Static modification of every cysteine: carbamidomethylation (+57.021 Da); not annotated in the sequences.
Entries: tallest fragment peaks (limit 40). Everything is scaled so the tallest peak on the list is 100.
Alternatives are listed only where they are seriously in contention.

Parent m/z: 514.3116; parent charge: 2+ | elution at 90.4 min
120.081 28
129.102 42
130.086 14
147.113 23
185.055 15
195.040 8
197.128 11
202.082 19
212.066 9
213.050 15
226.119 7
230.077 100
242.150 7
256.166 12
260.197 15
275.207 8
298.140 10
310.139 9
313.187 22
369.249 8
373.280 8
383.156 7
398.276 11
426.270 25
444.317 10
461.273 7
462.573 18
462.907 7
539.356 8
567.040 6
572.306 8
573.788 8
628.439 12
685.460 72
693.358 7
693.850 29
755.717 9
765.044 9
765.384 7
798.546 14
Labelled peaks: 129.10 y1-H2O | 130.09 y1-NH3 | 147.11 y1 | 202.08 a2 | 212.07 b2-H2O | 213.05 b2-NH3 | 230.08 b2 | 242.15 int(GLA) | 256.17 int(LAA) | 260.20 y2 | 313.19 int(GLAA) | 369.25 int(LAAL) | 373.28 y3 | 383.16 b4-NH3 | 444.32 y4 | 628.44 y6 | 685.46 y7 | 798.55 y8
Match: DNIGLAALIK
Confidence: high, 99%
Not ruled out: nothing close
Modifications: none | Molecular formula: C46H82N12O14 | Calculated monoisotopic mass: 1026.6073 Da | Error: +1.3 ppm | Matched intensity: 62% | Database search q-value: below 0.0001 | Protein: poly(A)-specific ribonuclease (LOC113496590, A0A7E5VTJ4) | Residues: 320-329

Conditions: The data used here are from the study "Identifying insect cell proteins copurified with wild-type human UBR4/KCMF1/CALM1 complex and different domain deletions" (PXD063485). Taxon: Trichoplusia ni. Experimental condition: strain: High Five cells; material: purified recombinant human UBR4/KCMF1/CALM1 complex with copurified insect proteins; extract: HisTrap affinity and size-exclusion purification. The digesting enzyme was trypsin. Acquisition: HCD on Orbitrap Exploris 480.